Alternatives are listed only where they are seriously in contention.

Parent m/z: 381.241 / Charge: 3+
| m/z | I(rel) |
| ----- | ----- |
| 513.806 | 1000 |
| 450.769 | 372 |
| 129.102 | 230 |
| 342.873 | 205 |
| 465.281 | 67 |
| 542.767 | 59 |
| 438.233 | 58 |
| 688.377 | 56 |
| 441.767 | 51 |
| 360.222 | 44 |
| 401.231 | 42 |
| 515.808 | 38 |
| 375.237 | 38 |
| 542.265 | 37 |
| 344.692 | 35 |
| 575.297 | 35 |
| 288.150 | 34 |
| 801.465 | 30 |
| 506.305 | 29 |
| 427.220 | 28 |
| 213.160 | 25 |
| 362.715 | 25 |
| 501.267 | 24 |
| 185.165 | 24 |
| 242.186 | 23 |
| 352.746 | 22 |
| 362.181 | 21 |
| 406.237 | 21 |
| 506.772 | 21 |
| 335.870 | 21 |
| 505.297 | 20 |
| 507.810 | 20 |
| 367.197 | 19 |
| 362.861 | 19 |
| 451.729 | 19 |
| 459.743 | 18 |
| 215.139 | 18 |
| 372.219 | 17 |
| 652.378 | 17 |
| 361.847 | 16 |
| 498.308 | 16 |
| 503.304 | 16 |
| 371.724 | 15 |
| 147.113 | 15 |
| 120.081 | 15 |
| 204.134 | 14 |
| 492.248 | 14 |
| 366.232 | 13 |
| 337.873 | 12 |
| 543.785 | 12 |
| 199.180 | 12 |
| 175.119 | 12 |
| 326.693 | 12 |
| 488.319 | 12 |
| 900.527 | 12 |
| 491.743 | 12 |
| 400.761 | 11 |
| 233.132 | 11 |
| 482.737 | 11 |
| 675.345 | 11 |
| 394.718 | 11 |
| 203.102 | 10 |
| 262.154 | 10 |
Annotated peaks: y1 +K 147.113, y2 +G 204.134, y3 +Y 367.197, y4 +A 438.233, y5 +H 575.297, y5(2+) 288.150, y6 +L 688.377, y6(2+) 344.692, y7 +L 801.465, y7(2+) 401.231, y8 +V 900.527, y8(2+) 450.769, b2 +IK 242.186, b6(2+) 352.746, b9(2+) +AYG 498.308, y1-H2O 129.102, y9-NH3(2+) 506.305, precursor-H2O(3+) 375.237
Likeliest peptide: IKVLLHAYGK
Certainty: very strong, 99%
Mods: none
Molecular formula: C55H92N14O12
Theoretical neutral mass: 1140.7019 Da
Explained intensity: 34%
Neutral mass: 1140.701 Da

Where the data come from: Sample conditions: run type: standard. Fragmentation mode: HCD. Sample: chemically synthesised peptides.